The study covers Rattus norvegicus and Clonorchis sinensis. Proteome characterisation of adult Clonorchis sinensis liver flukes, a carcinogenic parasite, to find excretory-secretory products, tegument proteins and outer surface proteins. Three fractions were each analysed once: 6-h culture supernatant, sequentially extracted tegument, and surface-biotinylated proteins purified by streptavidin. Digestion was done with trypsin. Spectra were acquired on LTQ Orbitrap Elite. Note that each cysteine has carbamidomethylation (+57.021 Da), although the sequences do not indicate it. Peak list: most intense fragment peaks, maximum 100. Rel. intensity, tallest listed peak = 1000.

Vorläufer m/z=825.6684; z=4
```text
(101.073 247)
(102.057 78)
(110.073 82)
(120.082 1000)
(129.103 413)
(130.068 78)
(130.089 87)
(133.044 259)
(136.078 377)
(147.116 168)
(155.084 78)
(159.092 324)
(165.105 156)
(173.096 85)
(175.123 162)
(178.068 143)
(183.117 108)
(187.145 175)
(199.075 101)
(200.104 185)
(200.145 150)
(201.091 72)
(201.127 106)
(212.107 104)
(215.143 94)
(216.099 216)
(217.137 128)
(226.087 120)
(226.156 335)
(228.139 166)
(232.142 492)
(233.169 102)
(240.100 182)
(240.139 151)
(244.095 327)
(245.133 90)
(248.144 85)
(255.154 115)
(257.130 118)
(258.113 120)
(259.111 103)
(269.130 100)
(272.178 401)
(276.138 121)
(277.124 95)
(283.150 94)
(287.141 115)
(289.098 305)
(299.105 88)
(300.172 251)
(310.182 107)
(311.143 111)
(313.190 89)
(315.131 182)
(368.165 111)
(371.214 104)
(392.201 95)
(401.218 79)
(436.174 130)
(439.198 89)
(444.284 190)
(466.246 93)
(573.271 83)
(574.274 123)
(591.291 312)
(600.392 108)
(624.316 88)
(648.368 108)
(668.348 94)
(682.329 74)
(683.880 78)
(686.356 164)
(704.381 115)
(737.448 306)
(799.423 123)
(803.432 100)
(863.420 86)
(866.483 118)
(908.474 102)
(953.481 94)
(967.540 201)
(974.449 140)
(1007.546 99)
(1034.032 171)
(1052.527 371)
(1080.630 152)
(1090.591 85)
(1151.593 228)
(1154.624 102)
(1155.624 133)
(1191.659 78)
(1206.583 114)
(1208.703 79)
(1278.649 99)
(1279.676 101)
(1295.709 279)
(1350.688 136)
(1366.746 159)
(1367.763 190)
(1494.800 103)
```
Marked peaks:
imm F: 120.082
y1-H2O: 129.103
y6: 737.448
y11: 1295.709
imm C(cam): 133.044
int KGN: 300.172
imm Q: 101.073
y8: 967.540
y4: 444.284
int NEA: 315.131
y1: 147.116
b7: 686.356
y12: 1366.746
y9: 1080.630
b2-H2O: 240.139
b9: 974.449
y7: 866.483
b6++: 287.141
y5: 600.392
y11++: 648.368
y13: 1494.800
y14-NH3++: 803.432
b7-H2O: 668.348
y1-NH3: 130.089
b6: 573.271
imm H: 110.073
y10: 1208.703
a1: 102.057
y10-NH3: 1191.659
y12++: 683.880
Assignment: EKGNSGICQFINEAEQQASQLTEHRPSIK
Match confidence: 90%
Formula: C138H223N43O49S
Monoisotopic mass: 3298.6001 Da
Bond coverage: 14 of 28
Residues the ladder does not order: E1-G6, C8-Q9, F10-Q16, P26-I28